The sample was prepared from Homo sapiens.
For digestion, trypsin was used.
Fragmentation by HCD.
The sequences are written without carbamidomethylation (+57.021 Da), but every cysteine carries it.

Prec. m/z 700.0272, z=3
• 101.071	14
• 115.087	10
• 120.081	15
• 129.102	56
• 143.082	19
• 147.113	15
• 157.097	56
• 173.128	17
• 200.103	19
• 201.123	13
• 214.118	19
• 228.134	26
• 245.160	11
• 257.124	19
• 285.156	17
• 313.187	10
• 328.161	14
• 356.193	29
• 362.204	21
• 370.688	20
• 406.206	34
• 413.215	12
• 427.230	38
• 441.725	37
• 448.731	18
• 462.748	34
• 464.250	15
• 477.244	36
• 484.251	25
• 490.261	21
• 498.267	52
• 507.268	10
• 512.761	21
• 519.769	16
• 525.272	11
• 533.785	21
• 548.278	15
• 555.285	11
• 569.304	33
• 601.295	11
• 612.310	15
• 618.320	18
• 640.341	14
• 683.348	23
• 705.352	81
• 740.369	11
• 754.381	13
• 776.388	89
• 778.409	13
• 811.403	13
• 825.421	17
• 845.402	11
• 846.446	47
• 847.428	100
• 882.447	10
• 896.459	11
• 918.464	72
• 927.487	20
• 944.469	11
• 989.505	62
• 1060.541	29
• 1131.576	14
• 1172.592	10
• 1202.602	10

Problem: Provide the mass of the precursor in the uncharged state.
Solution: 2097.060 Da, where the mass equals 3 times (m/z − 1.00728).

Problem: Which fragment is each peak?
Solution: 147.113 y(1), 362.204 y(4), 490.261 y(5), 618.320 y(6), 705.352 y(7), 776.388 y(8), 847.428 y(9), 918.464 y(10), 989.505 y(11), 1060.541 y(12), 1131.576 y(13), 1202.602 y(14), 157.097 b(1), 228.134 b(2), 356.193 b(3), 484.251 b(4), 612.310 b(5), 683.348 b(6), 754.381 b(7), 825.421 b(8), 896.459 b(9), 201.123 y(2)-NH3, 601.295 y(6)-NH3, 129.102 a(1), 115.087 internal AA-CO, 143.082 internal AA, 200.103 internal AQ, 214.118 internal AAA, 257.124 internal QQ, 285.156 internal AAAA, 328.161 internal AQQ, 101.071 Q immonium

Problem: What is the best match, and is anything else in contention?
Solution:
- (carb)-LAQQQAAAAAAAAAAASQQGSAK - 99%